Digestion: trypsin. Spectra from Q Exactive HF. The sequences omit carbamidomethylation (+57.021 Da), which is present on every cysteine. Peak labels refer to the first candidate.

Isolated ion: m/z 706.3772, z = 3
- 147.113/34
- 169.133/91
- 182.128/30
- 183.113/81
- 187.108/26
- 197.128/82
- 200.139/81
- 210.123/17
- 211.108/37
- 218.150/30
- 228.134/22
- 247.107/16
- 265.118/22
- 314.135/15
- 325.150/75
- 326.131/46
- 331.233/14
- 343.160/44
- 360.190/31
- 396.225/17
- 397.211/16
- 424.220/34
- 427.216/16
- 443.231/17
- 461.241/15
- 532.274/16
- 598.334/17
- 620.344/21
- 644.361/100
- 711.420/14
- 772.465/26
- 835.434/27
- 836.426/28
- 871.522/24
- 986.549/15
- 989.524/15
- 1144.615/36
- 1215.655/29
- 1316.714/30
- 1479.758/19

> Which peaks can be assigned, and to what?
147.113 -> y1+, 169.133 -> internal VP-CO, 197.128 -> internal VP, 200.139 -> a2+, 210.123 -> b2-H2O+, 211.108 -> b2-NH3+, 218.150 -> y2+, 228.134 -> b2+, 247.107 -> internal YT-H2O, 265.118 -> internal YT, 314.135 -> internal PSE, 325.150 -> b3-H2O+, 326.131 -> b3-NH3+, 331.233 -> y3+, 343.160 -> b3+, 360.190 -> internal PVY, 424.220 -> b4-H2O+, 427.216 -> internal PSEI, 461.241 -> internal PVYT, 532.274 -> internal PVYTA, 620.344 -> b6-H2O+, 644.361 -> y6+, 871.522 -> y8+, 986.549 -> y9+, 1144.615 -> y11+, 1215.655 -> y12+, 1316.714 -> y13+, 1479.758 -> y14+

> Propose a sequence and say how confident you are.
* QVDVPVYTAGTDVKPSEIAK [almost certain, 99%]

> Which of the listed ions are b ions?
b2 and b3.

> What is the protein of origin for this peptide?
signal-recognition-particle GTPase (LOC100782581, I1JQ35), residues 230 to 249.